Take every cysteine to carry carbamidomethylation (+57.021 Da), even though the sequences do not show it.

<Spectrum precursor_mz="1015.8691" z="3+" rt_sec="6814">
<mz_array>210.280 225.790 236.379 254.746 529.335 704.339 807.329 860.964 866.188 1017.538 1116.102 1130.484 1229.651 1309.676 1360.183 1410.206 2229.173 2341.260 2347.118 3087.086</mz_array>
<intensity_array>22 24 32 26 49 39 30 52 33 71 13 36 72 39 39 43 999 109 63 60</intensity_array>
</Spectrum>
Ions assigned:
y5+	529.335
y21+	2229.173
y26++	1410.206
b6+	704.339
Peptide call: LLTTCDIPVPTDVRVATEFSETAPATLK
Confidence: possible

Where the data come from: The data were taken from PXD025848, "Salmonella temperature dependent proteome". The sample was taken from Salmonella enterica subsp. enterica serovar Typhimurium str. 14028S. The peptides result from digestion with trypsin. Spectra were acquired on Q Exactive.